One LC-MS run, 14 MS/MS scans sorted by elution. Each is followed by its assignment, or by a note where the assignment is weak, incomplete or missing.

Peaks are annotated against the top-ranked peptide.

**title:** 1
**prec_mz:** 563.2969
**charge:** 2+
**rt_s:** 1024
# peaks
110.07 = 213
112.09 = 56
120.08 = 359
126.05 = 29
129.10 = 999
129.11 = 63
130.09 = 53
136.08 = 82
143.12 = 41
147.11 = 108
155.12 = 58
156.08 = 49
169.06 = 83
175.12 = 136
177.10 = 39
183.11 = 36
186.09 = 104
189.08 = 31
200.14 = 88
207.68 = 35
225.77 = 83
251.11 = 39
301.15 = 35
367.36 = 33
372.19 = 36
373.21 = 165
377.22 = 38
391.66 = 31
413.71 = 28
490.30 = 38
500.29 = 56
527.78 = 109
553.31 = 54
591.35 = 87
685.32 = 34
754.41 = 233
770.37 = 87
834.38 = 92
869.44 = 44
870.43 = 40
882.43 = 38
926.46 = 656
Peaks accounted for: 112.09 = imm(R-NH3), 129.11 = imm(R), 136.08 = imm(Y), 175.12 = y1, 183.11 = b2-NH3, 200.14 = b2, 301.15 = int(KGD), 372.19 = b4, 377.22 = y3, 490.30 = y4, 527.78 = y9++, 591.35 = y5, 754.41 = y6, 869.44 = y7, 926.46 = y8
Possible sequences: {"AKGDYTLTTR": "99%"}
Theoretical neutral mass: 1124.5826 Da | Measured neutral mass: 1124.579 Da

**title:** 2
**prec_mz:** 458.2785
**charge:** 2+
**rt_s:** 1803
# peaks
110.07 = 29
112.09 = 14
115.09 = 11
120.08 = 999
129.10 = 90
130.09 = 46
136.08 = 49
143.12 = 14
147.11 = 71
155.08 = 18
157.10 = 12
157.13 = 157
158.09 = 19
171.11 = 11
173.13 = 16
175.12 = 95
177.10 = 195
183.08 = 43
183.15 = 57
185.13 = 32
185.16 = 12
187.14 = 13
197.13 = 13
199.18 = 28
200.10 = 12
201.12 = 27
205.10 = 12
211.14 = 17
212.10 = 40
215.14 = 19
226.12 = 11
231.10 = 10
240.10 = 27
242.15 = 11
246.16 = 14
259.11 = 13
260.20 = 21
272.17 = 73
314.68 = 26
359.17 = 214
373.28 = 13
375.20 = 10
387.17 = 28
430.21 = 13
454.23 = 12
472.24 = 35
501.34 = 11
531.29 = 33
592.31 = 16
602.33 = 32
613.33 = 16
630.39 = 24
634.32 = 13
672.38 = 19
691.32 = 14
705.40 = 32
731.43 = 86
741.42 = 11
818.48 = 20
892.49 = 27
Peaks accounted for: 129.10 = y1-H2O, 130.09 = y1-NH3, 147.11 = y1, 157.13 = a2, 185.13 = b2, 260.20 = y2, 373.28 = y3, 501.34 = y4, 630.39 = y5, 731.43 = y6
Possible sequences: {"ALTEQLIK": "90%"}
Theoretical neutral mass: 914.5437 Da | Measured neutral mass: 914.542 Da

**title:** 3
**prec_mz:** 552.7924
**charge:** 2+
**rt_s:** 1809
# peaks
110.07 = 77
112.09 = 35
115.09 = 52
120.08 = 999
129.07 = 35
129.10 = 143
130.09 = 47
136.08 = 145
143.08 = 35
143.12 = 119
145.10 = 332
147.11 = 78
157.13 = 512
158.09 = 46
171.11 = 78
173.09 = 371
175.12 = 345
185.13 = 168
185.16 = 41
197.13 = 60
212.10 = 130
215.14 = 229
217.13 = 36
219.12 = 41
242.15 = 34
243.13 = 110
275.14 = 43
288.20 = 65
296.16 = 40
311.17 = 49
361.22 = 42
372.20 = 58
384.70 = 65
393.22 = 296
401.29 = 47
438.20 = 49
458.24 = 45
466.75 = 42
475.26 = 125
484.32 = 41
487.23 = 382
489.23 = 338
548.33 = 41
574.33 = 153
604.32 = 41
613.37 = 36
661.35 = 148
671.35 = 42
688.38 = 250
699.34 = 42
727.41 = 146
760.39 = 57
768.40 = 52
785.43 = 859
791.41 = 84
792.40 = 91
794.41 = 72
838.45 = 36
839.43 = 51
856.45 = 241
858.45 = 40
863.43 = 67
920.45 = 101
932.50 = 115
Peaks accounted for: 112.09 = imm(R-NH3), 120.08 = imm(F), 145.10 = a2, 158.09 = y1-NH3, 173.09 = b2, 175.12 = y1, 212.10 = int(PN), 311.17 = int(PNV), 361.22 = y3, 384.70 = y7-NH3++, 393.22 = y7++, 458.24 = y4-NH3, 466.75 = y8++, 475.26 = y4, 574.33 = y5, 671.35 = y6-NH3, 688.38 = y6, 768.40 = y7-NH3, 785.43 = y7, 932.50 = y8
Possible sequences: {"TAFPNVNSVR": "98%"}
Theoretical neutral mass: 1103.5724 Da | Measured neutral mass: 1103.570 Da

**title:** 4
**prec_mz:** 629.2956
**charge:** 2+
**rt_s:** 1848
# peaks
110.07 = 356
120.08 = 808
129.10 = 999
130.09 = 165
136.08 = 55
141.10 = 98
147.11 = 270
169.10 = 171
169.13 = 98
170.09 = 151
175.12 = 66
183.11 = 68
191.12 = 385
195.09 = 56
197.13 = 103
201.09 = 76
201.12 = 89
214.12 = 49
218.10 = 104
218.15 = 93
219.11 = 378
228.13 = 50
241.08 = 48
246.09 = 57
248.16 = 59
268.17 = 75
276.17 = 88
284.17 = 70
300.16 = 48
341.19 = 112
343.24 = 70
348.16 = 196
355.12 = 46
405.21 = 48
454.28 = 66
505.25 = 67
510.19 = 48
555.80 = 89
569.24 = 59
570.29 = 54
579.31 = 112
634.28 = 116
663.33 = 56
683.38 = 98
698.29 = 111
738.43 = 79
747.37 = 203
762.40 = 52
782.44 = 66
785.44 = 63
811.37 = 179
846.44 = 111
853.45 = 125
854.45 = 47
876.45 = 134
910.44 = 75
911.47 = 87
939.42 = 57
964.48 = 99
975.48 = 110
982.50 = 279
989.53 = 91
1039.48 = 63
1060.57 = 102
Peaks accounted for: 120.08 = imm(F), 129.10 = y1-H2O, 130.09 = y1-NH3, 147.11 = y1, 191.12 = a2, 201.12 = y2-NH3, 218.15 = y2, 219.11 = b2, 300.16 = int(AEV), 348.16 = b3, 505.25 = y5-CH4SO, 569.24 = y5, 634.28 = y6-CH4SO, 698.29 = y6, 747.37 = y7-CH4SO, 811.37 = y7, 846.44 = y8-CH4SO, 910.44 = y8, 975.48 = y9-CH4SO, 1039.48 = y9
Possible sequences: {"FAEVLEM[+15.9949]M[+15.9949]GAK": "99%"}
Theoretical neutral mass: 1256.5781 Da | Measured neutral mass: 1256.577 Da

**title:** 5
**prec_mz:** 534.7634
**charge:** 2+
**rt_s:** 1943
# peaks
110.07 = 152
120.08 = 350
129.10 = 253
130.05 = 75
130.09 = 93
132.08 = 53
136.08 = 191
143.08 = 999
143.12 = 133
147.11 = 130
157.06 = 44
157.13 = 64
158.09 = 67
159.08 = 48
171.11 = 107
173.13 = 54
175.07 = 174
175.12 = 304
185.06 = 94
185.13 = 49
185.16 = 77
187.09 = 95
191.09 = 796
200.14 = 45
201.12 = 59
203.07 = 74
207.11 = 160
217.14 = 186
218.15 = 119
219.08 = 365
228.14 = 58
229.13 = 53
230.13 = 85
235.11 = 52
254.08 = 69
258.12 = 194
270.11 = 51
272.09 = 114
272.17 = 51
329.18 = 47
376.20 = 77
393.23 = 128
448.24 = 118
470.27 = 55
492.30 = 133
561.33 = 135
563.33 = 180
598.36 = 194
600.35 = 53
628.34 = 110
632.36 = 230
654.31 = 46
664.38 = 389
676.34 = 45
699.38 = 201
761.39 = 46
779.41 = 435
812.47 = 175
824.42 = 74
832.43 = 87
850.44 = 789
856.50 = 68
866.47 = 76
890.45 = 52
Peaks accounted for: 120.08 = imm(F), 143.12 = int(AV-CO), 158.09 = y1-NH3, 171.11 = int(AV), 175.12 = y1, 191.09 = a2, 219.08 = b2, 229.13 = y2-NH3, 376.20 = y3-NH3, 393.23 = y3, 492.30 = y4, 563.33 = y5, 664.38 = y6, 761.39 = y7-H2O, 779.41 = y7, 832.43 = y8-H2O, 850.44 = y8
Possible sequences: {"SMADTAVFAR": "98%"}
Theoretical neutral mass: 1067.5070 Da | Measured neutral mass: 1067.512 Da

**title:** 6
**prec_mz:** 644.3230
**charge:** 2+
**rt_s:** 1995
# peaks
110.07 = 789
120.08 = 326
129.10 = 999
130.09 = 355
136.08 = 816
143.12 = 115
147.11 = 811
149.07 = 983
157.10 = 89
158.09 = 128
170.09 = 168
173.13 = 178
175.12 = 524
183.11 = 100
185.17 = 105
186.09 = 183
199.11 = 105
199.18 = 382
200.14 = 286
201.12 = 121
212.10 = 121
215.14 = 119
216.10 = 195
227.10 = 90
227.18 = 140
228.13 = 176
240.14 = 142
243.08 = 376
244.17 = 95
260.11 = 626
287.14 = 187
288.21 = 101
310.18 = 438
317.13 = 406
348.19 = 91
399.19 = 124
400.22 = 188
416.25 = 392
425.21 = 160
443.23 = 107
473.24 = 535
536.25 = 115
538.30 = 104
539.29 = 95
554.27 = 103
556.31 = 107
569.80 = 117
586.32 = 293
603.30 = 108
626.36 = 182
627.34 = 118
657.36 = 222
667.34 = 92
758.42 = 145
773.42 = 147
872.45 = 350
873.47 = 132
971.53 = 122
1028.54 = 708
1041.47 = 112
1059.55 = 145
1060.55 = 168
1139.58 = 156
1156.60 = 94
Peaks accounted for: 129.10 = y1-H2O, 130.09 = y1-NH3, 136.08 = imm(Y), 147.11 = y1, 157.10 = int(GV), 158.09 = int(QG-CO), 186.09 = int(QG), 216.10 = int(NT), 243.08 = b2-NH3, 260.11 = b2, 287.14 = int(NTA), 310.18 = y2, 317.13 = b3, 348.19 = int(ALY), 473.24 = y3, 569.80 = y10-H2O++, 586.32 = y4, 657.36 = y5, 758.42 = y6, 872.45 = y7, 971.53 = y8, 1028.54 = y9, 1139.58 = y10-NH3, 1156.60 = y10
Possible sequences: {"MQGVNTALYYK": "99%"}
Theoretical neutral mass: 1286.6329 Da | Measured neutral mass: 1286.631 Da

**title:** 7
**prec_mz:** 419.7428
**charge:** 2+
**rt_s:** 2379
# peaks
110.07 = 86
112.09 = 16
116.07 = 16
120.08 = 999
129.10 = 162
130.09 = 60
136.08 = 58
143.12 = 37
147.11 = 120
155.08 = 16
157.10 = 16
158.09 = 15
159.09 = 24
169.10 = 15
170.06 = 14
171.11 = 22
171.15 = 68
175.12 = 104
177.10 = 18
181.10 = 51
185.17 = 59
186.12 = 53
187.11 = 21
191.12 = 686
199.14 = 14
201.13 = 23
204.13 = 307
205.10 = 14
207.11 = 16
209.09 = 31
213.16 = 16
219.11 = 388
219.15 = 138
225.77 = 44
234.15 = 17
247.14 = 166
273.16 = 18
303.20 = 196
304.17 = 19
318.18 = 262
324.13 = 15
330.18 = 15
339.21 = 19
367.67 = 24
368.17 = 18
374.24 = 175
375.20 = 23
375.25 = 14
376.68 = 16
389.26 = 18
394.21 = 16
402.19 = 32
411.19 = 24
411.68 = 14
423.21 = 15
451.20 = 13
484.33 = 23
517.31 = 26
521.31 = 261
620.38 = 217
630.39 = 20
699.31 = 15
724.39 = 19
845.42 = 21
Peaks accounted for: 120.08 = imm(F), 129.10 = y1-H2O, 130.09 = y1-NH3, 143.12 = int(AV-CO), 147.11 = y1, 157.10 = int(VG), 171.11 = int(AV), 186.12 = y2-H2O, 187.11 = y2-NH3, 191.12 = a2, 204.13 = y2, 219.11 = b2, 219.15 = int(FV-CO), 247.14 = int(FV), 303.20 = y3, 318.18 = b3, 374.24 = y4, 394.21 = int(FVF), 521.31 = y5, 620.38 = y6
Possible sequences: {"AFVFAVGK": "95%"}
Theoretical neutral mass: 837.4749 Da | Measured neutral mass: 837.471 Da

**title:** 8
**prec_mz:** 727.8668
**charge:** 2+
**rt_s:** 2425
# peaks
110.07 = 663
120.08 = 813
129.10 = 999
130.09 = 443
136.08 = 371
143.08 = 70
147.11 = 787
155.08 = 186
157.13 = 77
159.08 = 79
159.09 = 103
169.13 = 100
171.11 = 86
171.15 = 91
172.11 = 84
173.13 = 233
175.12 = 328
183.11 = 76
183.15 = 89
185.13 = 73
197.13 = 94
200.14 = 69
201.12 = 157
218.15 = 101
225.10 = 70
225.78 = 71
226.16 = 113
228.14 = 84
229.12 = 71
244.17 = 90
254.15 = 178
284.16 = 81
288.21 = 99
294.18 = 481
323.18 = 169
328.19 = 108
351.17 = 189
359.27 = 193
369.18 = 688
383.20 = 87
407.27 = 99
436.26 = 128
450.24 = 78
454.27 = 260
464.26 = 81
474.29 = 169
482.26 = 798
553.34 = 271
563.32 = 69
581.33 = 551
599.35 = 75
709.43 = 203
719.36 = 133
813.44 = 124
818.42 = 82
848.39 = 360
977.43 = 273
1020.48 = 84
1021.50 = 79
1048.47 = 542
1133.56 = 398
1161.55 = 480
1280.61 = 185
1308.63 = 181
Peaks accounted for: 120.08 = imm(F), 129.10 = y1-H2O, 130.09 = y1-NH3, 147.11 = y1, 173.13 = a2, 183.11 = b2-H2O, 201.12 = b2, 228.14 = int(LGG), 294.18 = y2, 407.27 = y3, 719.36 = precursor-NH3++, 848.39 = b8, 977.43 = b9, 1020.48 = a10, 1048.47 = b10, 1133.56 = a11, 1161.55 = b11, 1308.63 = b12
Possible sequences: {"SLGGRDFDEALFK": "95%"}
Theoretical neutral mass: 1453.7201 Da | Measured neutral mass: 1453.719 Da

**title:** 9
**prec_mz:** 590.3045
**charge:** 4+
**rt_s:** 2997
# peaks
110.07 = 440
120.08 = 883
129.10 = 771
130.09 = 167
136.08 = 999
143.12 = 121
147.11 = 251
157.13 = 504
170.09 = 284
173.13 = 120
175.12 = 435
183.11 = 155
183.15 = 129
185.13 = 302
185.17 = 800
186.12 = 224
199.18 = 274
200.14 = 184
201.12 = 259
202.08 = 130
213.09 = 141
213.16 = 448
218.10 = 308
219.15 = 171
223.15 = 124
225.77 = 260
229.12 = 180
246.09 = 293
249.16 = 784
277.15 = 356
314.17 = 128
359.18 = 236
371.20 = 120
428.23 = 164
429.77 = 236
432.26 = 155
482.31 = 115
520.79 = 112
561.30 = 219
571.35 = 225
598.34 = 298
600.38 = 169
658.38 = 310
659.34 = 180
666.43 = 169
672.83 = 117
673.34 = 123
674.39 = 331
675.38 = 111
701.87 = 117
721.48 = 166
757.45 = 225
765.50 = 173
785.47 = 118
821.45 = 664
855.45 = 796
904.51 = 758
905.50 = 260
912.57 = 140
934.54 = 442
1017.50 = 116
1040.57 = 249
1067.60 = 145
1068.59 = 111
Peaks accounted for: 110.07 = imm(H), 120.08 = imm(F), 175.12 = y1, 185.17 = a2, 213.16 = b2, 428.23 = y7++, 520.79 = y9++, 855.45 = y7, 1040.57 = y9
Possible sequences: {"VLIDSSNLDDFVGKPVFHAER": "60%"}
Measured neutral mass: 2357.189 Da
Probable co-eluting peptide: LRPVVGVHFVALPLPR (3+), giving 482.31 = y4, 666.43 = y6, 765.50 = y7, 912.57 = y8

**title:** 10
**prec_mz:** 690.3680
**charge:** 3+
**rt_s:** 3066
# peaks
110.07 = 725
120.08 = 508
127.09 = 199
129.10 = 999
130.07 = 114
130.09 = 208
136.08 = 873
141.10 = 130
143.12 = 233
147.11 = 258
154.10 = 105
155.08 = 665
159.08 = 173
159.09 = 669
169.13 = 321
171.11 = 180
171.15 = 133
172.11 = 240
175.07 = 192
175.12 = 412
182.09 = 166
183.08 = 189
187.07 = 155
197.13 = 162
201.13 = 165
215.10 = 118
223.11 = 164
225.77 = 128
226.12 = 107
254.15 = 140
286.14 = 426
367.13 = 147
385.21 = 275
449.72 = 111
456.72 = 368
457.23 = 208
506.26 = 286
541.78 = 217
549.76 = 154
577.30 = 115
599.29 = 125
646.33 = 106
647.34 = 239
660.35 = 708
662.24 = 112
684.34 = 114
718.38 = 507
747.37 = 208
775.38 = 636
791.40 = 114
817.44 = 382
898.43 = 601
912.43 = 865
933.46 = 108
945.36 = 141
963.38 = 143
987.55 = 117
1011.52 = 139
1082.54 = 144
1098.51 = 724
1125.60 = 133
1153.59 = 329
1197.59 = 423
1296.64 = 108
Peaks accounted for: 129.10 = y1-H2O, 130.09 = y1-NH3, 147.11 = y1, 159.08 = b2, 449.72 = b8++, 506.26 = b9++, 541.78 = b10++, 577.30 = b11++, 647.34 = y6, 718.38 = y7, 817.44 = y8, 898.43 = b8, 987.55 = y10, 1011.52 = b9, 1082.54 = b10, 1125.60 = a11, 1153.59 = b11
Possible sequences: {"SAERPELDLAAVVANSDAIK": "90%"}
Theoretical neutral mass: 2068.0800 Da | Measured neutral mass: 2068.082 Da

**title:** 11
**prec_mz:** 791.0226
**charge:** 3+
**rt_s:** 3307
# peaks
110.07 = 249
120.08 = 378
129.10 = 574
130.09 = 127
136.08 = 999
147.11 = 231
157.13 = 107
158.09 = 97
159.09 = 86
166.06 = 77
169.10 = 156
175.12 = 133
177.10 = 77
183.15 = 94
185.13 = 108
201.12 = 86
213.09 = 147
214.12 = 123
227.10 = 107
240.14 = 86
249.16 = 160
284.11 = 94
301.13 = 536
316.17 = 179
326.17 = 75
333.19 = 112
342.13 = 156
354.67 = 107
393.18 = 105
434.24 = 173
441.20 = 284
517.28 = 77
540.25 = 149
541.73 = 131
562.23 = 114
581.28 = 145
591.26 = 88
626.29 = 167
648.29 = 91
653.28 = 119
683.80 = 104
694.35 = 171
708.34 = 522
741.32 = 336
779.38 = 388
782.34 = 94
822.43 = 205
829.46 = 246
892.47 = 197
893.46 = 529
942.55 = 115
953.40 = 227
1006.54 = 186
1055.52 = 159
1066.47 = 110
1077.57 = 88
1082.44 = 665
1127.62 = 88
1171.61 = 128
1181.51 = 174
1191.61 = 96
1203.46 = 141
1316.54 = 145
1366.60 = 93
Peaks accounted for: 120.08 = imm(F), 129.10 = y1-H2O, 130.09 = y1-NH3, 136.08 = imm(Y), 147.11 = y1, 240.14 = int(APA), 316.17 = int(PAF), 354.67 = y6++, 393.18 = y3, 540.25 = y4, 562.23 = int(PAFMD), 708.34 = y6, 779.38 = y7, 892.47 = y8, 1055.52 = y9, 1203.46 = b10, 1316.54 = b11
Possible sequences: {"KYDFDNTM[+15.9949]DGLYIAPAFMDK": "90%"}
Theoretical neutral mass: 2370.0548 Da | Measured neutral mass: 2370.046 Da
Probable co-eluting peptide: YHPEVDPDEVNALAQLM[+15.9949]TWK (3+), giving 301.13 = b2, 333.19 = y2, 434.24 = y3, 581.28 = y4, 626.29 = b5, 741.32 = b6, 893.46 = y7, 953.40 = b8, 1006.54 = y8, 1082.44 = b9, 1181.51 = b10, 1366.60 = b12

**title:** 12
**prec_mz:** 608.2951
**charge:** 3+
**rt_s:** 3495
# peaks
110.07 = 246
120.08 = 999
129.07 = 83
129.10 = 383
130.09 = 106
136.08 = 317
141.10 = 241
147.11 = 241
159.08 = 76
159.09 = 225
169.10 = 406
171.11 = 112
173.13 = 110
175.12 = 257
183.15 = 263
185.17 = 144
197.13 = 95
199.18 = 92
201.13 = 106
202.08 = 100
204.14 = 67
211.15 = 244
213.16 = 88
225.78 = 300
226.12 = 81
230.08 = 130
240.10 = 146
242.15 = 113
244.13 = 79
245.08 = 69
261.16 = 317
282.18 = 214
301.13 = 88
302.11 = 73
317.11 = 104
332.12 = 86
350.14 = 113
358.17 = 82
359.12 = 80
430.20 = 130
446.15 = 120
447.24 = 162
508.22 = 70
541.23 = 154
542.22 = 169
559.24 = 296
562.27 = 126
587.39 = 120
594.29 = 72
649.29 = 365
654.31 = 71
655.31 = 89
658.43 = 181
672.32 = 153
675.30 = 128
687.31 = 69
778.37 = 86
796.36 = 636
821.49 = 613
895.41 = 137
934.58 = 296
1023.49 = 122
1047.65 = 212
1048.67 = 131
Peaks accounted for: no assignments
Possible sequences: no peptide assigned
Measured neutral mass: 1821.863 Da

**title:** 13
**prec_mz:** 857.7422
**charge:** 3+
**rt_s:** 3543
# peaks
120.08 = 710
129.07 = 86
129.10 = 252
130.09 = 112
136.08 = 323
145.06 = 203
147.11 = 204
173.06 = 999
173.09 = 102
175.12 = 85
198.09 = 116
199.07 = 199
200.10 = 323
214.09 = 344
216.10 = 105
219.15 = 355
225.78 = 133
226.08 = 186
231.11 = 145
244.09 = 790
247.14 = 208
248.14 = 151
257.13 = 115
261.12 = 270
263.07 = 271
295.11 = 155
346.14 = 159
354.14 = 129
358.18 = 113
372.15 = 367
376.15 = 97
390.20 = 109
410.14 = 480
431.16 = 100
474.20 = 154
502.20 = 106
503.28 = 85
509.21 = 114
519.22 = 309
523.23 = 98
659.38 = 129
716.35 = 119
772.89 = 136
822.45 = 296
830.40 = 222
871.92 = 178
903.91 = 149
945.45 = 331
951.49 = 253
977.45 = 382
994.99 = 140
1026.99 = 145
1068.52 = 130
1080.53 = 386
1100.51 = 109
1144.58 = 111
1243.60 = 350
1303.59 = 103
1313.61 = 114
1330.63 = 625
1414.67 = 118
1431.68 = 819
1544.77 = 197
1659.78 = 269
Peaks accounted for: no assignments
Possible sequences: no confident match
Measured neutral mass: 2570.205 Da

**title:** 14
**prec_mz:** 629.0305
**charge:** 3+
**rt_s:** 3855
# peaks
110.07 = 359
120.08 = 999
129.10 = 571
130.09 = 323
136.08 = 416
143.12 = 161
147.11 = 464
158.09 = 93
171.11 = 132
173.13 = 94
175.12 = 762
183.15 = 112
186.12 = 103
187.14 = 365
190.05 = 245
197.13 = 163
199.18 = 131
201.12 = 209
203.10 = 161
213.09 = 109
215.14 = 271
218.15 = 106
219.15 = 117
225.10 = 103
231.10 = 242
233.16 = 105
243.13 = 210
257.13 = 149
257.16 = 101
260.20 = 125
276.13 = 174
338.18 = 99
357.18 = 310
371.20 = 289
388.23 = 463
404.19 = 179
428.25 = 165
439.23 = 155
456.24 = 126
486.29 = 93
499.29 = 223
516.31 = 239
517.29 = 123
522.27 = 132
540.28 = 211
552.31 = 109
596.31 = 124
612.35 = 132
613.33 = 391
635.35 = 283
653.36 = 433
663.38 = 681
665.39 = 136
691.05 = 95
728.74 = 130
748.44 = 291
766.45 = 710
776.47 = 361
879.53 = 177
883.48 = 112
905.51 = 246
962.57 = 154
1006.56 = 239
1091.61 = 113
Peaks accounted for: 110.07 = imm(H), 120.08 = imm(F), 129.10 = y1-H2O, 130.09 = y1-NH3, 147.11 = y1, 173.13 = int(LS-CO), 187.14 = a2, 197.13 = b2-H2O, 201.12 = int(LS), 203.10 = int(TE-CO), 213.09 = int(TE-H2O), 215.14 = b2, 225.10 = int(SH), 231.10 = int(TE), 243.13 = int(EL), 257.13 = int(QQ), 260.20 = y2, 276.13 = int(FQ), 338.18 = int(LSH), 439.23 = b4, 499.29 = y4-NH3, 516.31 = y4, 522.27 = b5-H2O, 540.28 = b5, 635.35 = b6-H2O, 653.36 = b6, 663.38 = y5, 748.44 = b7-H2O, 766.45 = b7, 776.47 = y6, 879.53 = b8, 905.51 = y7, 962.57 = b9-H2O, 1006.56 = y8, 1091.61 = b10-H2O
Possible sequences: {"TLSHTLLITELFQQLK": "99%"}
Theoretical neutral mass: 1884.0720 Da | Measured neutral mass: 1884.070 Da

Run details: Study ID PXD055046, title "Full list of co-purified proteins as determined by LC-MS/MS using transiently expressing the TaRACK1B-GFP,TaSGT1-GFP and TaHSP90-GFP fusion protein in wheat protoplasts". Organism of origin: Triticum aestivum. Sample details: material: protoplasts; genotype: transient expression of TaSGT1-GFP; treatment: bait TaSGT1-GFP; time: 16 h after transfection; extract: immunoprecipitation eluate. The protein sample was treated with trypsin for digestion. Note that fragmentation was by HCD.